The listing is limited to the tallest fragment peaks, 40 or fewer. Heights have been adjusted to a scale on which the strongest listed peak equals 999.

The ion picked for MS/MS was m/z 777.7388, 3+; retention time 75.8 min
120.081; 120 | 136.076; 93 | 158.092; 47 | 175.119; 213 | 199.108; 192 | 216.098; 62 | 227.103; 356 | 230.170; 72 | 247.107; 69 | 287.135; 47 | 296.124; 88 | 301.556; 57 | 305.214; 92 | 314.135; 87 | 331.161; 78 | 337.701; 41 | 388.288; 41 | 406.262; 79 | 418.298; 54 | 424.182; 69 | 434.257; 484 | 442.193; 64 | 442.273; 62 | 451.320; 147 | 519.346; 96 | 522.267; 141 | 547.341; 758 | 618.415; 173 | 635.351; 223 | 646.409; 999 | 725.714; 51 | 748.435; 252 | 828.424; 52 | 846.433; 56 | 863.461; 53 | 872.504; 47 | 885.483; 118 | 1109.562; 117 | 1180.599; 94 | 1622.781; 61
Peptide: (+304.21)-ELVPESQAYM(+15.99)DLLAFER (probable, 90%)
PTMs: a TMTpro tag on the N-terminus and oxidation on M10
Calculated mass: 2330.1789 Da
Error: +6.7 ppm
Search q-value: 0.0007
Neutral mass: 2330.195 Da
Residues whose order the peaks leave open: P4-E5, S6-M10, A14-E16
Peak annotations:
175.119,y1 +R
522.267,y4 +AFE
635.351,y5 +L
748.435,y6 +L
863.461,y7 +D
434.257,b1 +(+304.21)-E
547.341,b2 +L
646.409,b3 +V
872.504,b5 +PE
158.092,y1-NH3
287.135,y2-NH3
846.433,y7-NH3
1109.562,y9-CH4SO
1180.599,y10-CH4SO
406.262,a1
519.346,a2
618.415,a3
199.108,PE-CO internal
216.098,SQ internal
227.103,PE internal
296.124,PES-H2O internal
314.135,PES internal
442.193,PESQ internal
120.081,Imm-F
136.076,Imm-Y
305.214,tag ion

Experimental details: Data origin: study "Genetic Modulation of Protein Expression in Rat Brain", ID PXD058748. The biological source of the sample is Rattus norvegicus. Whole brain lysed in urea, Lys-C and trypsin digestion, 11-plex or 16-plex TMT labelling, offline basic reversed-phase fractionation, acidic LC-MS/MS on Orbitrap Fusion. Conditions of this sample: material: whole brain. Proteins were digested with trypsin. Instrument: Orbitrap Fusion; fragmentation: HCD.